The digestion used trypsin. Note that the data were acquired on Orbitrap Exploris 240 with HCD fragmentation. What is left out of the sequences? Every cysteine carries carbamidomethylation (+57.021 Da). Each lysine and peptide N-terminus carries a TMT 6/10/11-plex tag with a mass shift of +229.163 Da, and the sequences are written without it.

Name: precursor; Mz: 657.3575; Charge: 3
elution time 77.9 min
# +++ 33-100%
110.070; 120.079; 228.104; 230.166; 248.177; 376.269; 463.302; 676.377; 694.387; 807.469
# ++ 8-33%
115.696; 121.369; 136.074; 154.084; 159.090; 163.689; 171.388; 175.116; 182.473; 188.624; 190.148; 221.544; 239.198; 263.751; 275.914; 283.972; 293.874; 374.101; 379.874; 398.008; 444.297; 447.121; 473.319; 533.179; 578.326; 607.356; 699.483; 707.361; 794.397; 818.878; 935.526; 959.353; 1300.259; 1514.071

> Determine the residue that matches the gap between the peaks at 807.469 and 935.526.
Between the peaks lies a gap of 128.057, matching glutamine (Q), for which the residue mass is 128.059.

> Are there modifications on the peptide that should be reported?
Modifications to report: none.

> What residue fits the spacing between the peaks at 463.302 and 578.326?
The step is 115.024; aspartate (D) has residue mass 115.027 and matches it.

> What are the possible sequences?
1. LTYSLQQLSEDSK	99%

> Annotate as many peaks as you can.
- 376.269: y1+
- 463.302: y2+
- 578.326: y3+
- 707.361: y4+
- 794.397: y5+
- 444.297: b2+
- 607.356: b3+
- 694.387: b4+
- 807.469: b5+
- 935.526: b6+
- 676.377: b4-H2O+
- 136.074: imm(Y)
- 230.166: whole tag

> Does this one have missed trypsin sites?
No missed sites.